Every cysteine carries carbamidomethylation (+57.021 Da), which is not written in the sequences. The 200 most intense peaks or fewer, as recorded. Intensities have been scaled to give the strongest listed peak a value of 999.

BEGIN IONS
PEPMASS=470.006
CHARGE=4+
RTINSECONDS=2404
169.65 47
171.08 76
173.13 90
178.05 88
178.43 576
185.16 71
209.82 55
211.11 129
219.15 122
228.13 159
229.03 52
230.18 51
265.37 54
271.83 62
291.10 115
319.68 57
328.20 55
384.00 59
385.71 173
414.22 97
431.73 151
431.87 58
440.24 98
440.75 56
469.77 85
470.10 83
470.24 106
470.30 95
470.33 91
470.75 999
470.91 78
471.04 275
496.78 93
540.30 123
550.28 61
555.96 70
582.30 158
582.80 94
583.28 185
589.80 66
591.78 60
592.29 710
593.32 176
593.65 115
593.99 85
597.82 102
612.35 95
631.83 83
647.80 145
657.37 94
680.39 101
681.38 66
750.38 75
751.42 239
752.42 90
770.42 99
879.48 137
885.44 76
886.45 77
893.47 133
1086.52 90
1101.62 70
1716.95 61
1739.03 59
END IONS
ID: VLRENADSLQASLRPHA
How sure: almost certain, 99%
Molecular formula: C79H133N27O26 | Theoretical neutral mass: 1875.9915 Da | Share of listed intensity explained: 23% | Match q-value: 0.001 | Protein match: Apolipoprotein A-IV (APOA4, P06727) | Position in protein: 167-183 | Organism: Homo sapiens | Termini: one end was not made by the enzyme | Order taken from the database: L2-N5, S12-A17
Explained peaks:
  185.16 a(2)
  431.73 y(8)-NH3++
  440.24 y(8)++
  440.75 y(8)++ isotope
  496.78 y(9)++
  540.30 y(10)++
  593.32 y(16)+++
  593.65 y(16)+++ isotope
  593.99 y(16)+++ 2nd isotope
  597.82 y(11)++
  612.35 b(5)
  680.39 y(6)
  751.42 y(7)
  752.42 y(7) isotope
  879.48 y(8)
  885.44 b(8)
  886.45 b(8) isotope

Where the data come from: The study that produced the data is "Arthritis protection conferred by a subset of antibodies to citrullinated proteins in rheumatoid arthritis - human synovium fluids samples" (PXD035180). Derived from Homo sapiens. Experimental condition: material: synovial fluid, immunoprecipitated; clinical group: rheumatoid arthritis. The peptides result from digestion with trypsin. These are HCD spectra acquired on Orbitrap Fusion Lumos.